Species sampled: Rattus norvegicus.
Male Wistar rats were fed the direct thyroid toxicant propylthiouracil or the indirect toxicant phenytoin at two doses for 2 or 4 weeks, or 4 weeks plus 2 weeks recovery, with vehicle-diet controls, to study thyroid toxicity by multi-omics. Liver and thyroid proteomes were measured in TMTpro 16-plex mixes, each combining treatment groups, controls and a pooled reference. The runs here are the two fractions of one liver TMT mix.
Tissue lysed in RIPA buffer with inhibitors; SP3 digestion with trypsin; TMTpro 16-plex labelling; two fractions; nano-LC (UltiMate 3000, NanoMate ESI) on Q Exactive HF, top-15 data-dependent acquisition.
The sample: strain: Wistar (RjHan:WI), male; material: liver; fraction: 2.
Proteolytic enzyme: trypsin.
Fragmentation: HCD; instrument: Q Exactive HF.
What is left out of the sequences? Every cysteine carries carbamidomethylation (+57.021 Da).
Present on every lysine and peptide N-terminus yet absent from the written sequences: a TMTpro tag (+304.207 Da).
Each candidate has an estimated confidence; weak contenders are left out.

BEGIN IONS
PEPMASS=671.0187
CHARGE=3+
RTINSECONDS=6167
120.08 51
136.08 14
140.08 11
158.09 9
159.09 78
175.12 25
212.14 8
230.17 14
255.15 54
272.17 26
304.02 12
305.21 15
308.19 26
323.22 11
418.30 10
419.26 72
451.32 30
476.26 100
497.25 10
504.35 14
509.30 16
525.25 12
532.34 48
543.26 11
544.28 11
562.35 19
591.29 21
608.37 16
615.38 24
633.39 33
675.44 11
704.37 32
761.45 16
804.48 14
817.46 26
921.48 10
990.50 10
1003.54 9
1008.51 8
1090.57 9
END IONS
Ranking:
1) NLTQCSWLLDGFPR | 0.99
PTMs: only the fixed ones; Formula: C84[13C]7H140N22[15N]2O25S; Monoisotopic mass: 2010.0318 Da; Bond coverage: 12 of 13; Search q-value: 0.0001; Species: Rattus norvegicus; Observed mass: 2010.034 Da; Order not shown by the fragments: G11-F12
Interpreted peaks:
- 120.08: imm(F)
- 158.09: y1-NH3
- 159.09: imm(W)
- 175.12: y1
- 255.15: y2-NH3
- 272.17: y2
- 305.21: cleaved tag
- 419.26: b1
- 476.26: y4
- 504.35: a2
- 532.34: b2
- 591.29: y5
- 615.38: b3-H2O
- 633.39: b3
- 704.37: y6
- 761.45: b4
- 817.46: y7
- 921.48: b5
- 990.50: b6-H2O
- 1003.54: y8
- 1008.51: b6
- 1090.57: y9
Looks chimeric with: ASVLELSTTFLPQGSR (3+, m/z 670.71): y5 544.28, b3 562.35, b4 675.44, b5 804.48